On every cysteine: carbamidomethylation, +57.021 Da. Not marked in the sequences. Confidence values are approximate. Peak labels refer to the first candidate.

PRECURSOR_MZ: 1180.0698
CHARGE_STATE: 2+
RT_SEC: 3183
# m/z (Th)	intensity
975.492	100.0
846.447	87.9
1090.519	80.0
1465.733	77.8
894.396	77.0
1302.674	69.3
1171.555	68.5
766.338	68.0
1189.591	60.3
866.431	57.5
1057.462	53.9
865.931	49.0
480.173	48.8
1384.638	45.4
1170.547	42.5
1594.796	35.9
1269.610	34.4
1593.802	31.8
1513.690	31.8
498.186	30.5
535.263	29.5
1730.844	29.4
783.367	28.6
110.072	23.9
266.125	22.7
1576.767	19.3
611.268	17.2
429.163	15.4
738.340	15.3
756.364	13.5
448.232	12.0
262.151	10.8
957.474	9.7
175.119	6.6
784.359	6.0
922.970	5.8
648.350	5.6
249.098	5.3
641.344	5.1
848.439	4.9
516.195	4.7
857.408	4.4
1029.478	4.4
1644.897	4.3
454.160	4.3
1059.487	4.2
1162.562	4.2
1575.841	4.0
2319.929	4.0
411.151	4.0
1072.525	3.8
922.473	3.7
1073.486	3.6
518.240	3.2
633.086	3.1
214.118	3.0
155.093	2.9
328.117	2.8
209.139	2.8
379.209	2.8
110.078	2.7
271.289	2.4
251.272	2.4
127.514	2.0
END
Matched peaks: y8 at 975.492, y7 at 846.447, y9 at 1090.519, y12 at 1465.733, b8 at 894.396, y11 at 1302.674, prec-17^2 at 1171.555, b7 at 766.338, y10 at 1189.591, y14^2+i at 866.431, b9 at 1057.462, y14^2 at 865.931, b12 at 1384.638, b10 at 1170.547, y13+i at 1594.796, b11 at 1269.610, y13 at 1593.802, b13 at 1513.690, b5-18 at 498.186, y4 at 535.263, y14 at 1730.844, H immonium at 110.072, int. HQ at 266.125, y13-17 at 1576.767, b6-18 at 611.268, b4 at 429.163, a7 at 738.340, y3 at 448.232, y2 at 262.151, y8-18 at 957.474, y1 at 175.119, y15^2+i at 922.970, y5 at 648.350, b5 at 516.195, b4-18 at 411.151, y15^2 at 922.473, y9-17 at 1073.486, y4-17 at 518.240, b3 at 328.117, int. IHQ at 379.209
Top hit: [Gln->pyro-Glu]-QSETSIHQYLVDEPTLSWSR [0.99]
Cleavages seen: 16 of 19 | Observed mass: 2358.125 Da

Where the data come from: organism=Homo sapiens. The proteins were cleaved with trypsin. Fragmentation mode: HCD.